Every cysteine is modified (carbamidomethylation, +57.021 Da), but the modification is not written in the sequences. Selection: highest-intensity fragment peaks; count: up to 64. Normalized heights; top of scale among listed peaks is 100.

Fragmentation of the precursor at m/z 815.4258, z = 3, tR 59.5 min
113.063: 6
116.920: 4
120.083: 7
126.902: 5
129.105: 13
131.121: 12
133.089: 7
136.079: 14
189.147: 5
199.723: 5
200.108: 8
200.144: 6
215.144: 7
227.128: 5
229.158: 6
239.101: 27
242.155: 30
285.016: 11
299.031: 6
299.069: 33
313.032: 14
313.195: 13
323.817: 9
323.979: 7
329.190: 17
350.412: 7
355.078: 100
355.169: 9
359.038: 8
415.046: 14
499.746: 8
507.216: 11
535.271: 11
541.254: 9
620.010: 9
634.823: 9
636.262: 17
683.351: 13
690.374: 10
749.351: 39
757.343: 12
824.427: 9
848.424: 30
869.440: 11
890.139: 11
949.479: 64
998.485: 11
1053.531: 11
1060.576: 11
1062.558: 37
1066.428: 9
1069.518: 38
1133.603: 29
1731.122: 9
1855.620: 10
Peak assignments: y10 (1133.603), y2-NH3 (229.158), imm. F (120.083)
Best hit: (ac)-VGNKNFHEVMLALTVLETCVK (55%)
Precursor neutral mass: 2443.256 Da

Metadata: This sample is of Homo sapiens origin. The experiment used HCD for fragmentation.